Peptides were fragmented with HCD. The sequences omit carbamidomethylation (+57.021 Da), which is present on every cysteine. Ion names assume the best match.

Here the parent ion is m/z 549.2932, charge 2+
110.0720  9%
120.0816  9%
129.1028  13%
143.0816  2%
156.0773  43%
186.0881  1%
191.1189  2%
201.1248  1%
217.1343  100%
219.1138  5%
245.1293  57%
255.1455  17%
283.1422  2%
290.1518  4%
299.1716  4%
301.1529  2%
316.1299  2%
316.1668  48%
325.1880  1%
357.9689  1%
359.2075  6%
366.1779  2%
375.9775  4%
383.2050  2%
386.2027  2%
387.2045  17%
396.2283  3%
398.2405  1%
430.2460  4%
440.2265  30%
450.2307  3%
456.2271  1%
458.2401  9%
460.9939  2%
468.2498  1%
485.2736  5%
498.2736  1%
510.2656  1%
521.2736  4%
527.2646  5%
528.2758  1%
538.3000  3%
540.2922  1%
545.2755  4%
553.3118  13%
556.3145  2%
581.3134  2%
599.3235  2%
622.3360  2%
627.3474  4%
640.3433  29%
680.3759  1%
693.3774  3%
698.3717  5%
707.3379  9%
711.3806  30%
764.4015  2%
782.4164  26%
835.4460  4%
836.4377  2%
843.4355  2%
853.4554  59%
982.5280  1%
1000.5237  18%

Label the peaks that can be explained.
156.08  y1+
255.15  y2+
383.21  y3+
440.23  y4+
553.31  y5+
640.34  y6+
711.38  y7+
782.42  y8+
853.46  y9+
1000.52  y10+
245.13  b2+
316.17  b3+
387.20  b4+
458.24  b5+
545.28  b6+
843.44  b9+
366.18  y3-NH3+
622.34  y6-H2O+
764.40  y8-H2O+
835.45  y9-H2O+
527.26  b6-H2O+
217.13  a2+
359.21  a4+
430.25  a5+
540.29  precursor-H2O++
143.08  int(AA)
186.09  int(GQ)
191.12  int(FA-CO)
201.12  int(SI)
219.11  int(FA)
290.15  int(FAA)
299.17  int(IGQ)
301.15  int(AAAS)
386.20  int(SIGQ)
398.24  int(IGQV)
110.07  imm H
120.08  imm F

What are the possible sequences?
* PFAAASIGQVH, probability 99%

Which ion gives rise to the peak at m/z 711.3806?
Ion y7+ is the peak at m/z 711.3806: the last 7 residues (ASIGQVH), charge 1+.

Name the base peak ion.
It is a2+ at m/z 217.1343: the first 2 residues (PF), charge 1+, minus CO.